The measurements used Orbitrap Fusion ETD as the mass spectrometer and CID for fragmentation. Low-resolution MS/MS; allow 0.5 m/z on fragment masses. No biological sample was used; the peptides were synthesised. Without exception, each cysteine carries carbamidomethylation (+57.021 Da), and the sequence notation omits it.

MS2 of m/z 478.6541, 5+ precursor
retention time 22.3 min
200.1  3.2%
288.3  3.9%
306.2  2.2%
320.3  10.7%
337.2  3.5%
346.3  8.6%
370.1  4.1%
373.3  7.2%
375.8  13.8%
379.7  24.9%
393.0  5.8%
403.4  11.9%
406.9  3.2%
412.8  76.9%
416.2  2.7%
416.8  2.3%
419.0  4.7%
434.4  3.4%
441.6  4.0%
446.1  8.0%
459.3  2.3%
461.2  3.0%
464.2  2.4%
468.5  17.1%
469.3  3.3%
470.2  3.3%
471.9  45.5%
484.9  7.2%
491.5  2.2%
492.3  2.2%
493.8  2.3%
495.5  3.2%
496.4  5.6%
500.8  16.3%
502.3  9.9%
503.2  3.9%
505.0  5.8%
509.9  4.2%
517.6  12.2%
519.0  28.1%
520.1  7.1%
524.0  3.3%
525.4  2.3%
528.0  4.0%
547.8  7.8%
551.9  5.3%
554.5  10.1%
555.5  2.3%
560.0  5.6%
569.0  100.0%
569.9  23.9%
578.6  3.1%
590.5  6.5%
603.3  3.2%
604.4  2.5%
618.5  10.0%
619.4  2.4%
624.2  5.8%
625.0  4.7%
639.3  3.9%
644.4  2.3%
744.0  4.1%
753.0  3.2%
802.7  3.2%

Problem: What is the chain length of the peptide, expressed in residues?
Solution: 22 residues in total.

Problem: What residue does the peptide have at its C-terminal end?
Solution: Arginine (R).

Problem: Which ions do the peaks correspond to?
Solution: 373.3 = y(3); 502.3 = y(4); 639.3 = y(5); 320.3 = y(5)^2+; 569.0 = y(10)^2+; 554.5 = b(11)-H2O^2+; 618.5 = b(12)-H2O^2+; 503.2 = y(4) M+1

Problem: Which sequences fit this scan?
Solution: EGHSPLKAPHAQPATVEHEVVR
Match confidence: secure, 99%
Alternatives: none found

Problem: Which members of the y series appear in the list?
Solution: y3, y4, y5 and y10.

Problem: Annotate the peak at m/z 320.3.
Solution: Peak m/z 320.3 -> y(5)^2+: the last 5 residues (HEVVR), charge 2+.

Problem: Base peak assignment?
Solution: That's y(10)^2+ at m/z 569.0, in other words the last 10 residues (PATVEHEVVR), charge 2+.